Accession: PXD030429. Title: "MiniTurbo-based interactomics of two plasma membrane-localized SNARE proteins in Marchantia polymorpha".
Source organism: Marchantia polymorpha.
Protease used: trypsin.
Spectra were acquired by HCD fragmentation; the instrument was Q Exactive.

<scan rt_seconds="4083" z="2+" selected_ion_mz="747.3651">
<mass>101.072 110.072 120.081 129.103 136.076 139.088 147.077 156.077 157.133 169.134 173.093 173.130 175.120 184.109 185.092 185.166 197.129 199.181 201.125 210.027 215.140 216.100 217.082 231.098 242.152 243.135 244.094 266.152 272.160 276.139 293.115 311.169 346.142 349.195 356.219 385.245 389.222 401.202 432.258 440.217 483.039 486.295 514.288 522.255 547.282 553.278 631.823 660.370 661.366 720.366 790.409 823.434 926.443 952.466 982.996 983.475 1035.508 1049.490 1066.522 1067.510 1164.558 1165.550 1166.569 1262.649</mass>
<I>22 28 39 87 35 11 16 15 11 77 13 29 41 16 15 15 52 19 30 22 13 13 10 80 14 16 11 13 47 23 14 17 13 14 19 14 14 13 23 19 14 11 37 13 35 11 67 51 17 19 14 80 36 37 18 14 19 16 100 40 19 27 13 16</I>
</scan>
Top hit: SGSPVNEYIDSAVR
Confidence in the match: high, 99%
Modifications: none
Calculated mass: 1492.7158 Da
Precursor error: -0.1 ppm
Explained intensity: 30%
Backbone bonds with an ion: 8 of 13
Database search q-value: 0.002
Precursor neutral mass: 1492.716 Da
Termini: one end was not made by the enzyme
Order not shown by the fragments: S1-S3, P4-V5, S11-V13
Peak identities:
136.076	Imm-Y
175.120	y1
432.258	y4
440.217	internal PVNE
547.282	y5
631.823	y11²⁺
660.370	y6
823.434	y7
952.466	y8
1049.490	y9-NH3
1066.522	y9
1262.649	y11